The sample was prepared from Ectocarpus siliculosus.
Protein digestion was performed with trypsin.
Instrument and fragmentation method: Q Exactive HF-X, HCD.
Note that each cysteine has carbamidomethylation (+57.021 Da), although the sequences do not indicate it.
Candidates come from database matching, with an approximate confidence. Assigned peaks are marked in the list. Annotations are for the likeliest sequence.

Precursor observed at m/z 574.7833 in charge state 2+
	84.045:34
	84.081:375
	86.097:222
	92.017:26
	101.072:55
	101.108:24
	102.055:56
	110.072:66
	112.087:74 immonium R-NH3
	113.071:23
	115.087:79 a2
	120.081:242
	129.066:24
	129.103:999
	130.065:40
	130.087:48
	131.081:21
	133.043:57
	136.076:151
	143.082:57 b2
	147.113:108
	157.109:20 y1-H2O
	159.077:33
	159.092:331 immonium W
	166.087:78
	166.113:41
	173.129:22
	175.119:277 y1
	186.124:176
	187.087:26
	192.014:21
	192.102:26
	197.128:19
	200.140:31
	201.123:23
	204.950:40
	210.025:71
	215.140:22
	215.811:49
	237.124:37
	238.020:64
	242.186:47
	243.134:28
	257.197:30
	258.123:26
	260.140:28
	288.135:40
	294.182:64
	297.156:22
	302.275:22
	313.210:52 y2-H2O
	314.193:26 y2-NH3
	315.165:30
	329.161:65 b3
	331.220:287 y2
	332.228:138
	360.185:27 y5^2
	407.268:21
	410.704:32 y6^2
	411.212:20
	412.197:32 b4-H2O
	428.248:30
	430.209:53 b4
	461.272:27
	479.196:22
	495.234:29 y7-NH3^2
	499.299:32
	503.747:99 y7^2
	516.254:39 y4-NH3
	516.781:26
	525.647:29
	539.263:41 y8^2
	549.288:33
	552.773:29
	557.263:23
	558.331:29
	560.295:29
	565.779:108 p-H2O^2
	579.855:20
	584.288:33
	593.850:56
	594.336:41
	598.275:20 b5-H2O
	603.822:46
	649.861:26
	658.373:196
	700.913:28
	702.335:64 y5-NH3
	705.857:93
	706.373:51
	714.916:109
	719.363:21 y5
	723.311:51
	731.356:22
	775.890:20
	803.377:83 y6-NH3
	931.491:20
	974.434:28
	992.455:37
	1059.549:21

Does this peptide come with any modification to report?
None to report.

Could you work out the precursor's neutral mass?
The calculation (m/z − 1.00728) × 2 returns 1147.552 Da.

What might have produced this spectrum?
AAWTWSDRR, 99%

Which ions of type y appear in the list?
y1, y2, y5, y6, y7 and y8.

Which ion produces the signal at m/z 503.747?
m/z 503.747 represents y7^2, namely the last 7 residues (WTWSDRR), charge 2+.